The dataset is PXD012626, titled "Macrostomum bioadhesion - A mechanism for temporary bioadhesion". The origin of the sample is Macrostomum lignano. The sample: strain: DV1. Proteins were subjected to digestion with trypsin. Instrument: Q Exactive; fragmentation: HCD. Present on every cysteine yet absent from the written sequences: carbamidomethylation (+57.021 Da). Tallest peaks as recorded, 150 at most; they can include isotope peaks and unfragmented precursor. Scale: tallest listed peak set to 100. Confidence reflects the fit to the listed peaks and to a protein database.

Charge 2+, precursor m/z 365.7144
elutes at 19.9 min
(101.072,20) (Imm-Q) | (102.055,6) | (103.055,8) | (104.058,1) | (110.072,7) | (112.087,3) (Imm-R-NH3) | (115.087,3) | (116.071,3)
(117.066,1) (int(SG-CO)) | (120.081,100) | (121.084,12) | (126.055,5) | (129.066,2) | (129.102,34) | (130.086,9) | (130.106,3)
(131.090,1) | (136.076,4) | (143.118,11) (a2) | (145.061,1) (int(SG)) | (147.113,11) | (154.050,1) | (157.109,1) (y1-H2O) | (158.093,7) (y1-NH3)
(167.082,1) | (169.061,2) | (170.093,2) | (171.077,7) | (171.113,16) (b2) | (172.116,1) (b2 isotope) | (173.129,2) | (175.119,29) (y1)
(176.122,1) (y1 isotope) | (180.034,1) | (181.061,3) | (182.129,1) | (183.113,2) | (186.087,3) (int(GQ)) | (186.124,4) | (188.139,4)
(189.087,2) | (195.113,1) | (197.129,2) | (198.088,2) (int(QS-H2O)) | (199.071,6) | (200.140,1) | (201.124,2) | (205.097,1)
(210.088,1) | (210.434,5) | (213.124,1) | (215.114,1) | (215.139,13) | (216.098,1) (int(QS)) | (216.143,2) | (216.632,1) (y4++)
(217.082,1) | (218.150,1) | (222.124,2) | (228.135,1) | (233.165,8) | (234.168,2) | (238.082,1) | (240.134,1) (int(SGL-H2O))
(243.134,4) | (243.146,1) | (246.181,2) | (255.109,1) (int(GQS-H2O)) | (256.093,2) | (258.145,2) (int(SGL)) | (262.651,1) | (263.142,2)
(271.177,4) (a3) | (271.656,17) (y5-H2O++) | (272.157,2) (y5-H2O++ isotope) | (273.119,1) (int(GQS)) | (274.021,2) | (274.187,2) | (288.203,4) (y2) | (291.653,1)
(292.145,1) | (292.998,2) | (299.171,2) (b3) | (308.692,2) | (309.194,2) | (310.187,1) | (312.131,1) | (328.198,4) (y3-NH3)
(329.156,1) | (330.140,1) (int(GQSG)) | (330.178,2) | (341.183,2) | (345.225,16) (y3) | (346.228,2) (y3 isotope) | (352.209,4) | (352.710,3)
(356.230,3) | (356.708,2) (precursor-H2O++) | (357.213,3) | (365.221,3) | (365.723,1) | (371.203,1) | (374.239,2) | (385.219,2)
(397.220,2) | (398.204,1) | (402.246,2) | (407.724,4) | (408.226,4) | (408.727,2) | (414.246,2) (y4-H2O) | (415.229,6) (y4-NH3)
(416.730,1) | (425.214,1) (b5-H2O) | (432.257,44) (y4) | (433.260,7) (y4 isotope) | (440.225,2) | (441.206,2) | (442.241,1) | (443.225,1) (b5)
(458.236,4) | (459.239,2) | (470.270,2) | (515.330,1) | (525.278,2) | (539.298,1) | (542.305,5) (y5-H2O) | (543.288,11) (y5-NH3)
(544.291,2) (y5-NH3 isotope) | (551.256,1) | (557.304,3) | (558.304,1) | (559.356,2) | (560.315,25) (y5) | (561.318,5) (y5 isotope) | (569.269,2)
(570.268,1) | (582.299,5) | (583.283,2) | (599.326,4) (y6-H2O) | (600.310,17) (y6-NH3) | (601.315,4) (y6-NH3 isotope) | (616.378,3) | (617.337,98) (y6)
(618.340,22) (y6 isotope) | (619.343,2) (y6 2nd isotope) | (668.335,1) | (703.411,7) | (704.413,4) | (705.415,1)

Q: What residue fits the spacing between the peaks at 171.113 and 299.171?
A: Taking the difference yields 128.058, in agreement with glutamine (Q), residue mass 128.059.

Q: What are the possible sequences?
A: LGQSGLR
Match confidence: firm

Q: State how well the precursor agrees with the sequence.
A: Expected m/z 365.7139; deviation +1.2 ppm.